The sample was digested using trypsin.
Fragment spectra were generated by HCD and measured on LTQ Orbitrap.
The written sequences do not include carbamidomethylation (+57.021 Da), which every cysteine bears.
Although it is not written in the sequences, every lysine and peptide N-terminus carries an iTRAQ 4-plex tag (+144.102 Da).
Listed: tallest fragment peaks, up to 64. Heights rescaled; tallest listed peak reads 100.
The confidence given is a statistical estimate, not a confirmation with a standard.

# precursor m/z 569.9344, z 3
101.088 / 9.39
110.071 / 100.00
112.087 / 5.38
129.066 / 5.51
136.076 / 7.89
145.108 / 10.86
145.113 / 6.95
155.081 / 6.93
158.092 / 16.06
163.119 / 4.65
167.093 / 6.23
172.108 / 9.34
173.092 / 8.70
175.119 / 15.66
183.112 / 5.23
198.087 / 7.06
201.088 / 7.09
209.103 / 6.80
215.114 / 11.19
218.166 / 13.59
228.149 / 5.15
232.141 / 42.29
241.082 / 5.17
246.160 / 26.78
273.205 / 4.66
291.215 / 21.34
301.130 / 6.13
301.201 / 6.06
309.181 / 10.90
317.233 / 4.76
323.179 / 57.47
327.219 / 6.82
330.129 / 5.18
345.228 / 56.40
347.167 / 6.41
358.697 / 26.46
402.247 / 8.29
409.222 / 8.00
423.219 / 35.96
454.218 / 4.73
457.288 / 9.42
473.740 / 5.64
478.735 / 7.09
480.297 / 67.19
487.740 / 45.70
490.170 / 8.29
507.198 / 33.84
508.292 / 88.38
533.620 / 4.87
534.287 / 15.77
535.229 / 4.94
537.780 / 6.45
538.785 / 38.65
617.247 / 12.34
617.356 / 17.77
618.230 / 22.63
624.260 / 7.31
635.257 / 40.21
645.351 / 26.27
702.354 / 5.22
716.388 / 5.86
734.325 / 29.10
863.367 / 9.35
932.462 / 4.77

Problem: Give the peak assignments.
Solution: 110.071: imm H; 508.292: b3; 480.297: a3; 323.179: b4++; 345.228: b2; 487.740: b7++; 232.141: y2; 635.257: y5; 423.219: b6++; 507.198: y4; 734.325: y6; 246.160: b1; 358.697: b5++; 645.351: b4; 618.230: y5-NH3; 617.356: a4; 158.092: y1-NH3; 175.119: y1; 218.166: a1; 617.247: y5-H2O; 215.114: y2-NH3; 863.367: y7; 173.092: int. AE-CO; 490.170: y4-NH3; 136.076: imm Y; 201.088: int. AE; 478.735: b7-H2O++; 327.219: b2-H2O; 209.103: int. HA; 347.167: y3; 301.130: int. YH; 716.388: b5; 112.087: imm R-NH3; 330.129: int. AEE; 317.233: a2

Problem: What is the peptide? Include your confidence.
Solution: TVYHAEEVQCDGR
Confidence: very high, 99%

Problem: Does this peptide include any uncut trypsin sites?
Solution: There are none.

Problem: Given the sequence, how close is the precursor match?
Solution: Taking 569.9341 as the calculated m/z, the error equals +0.6 ppm.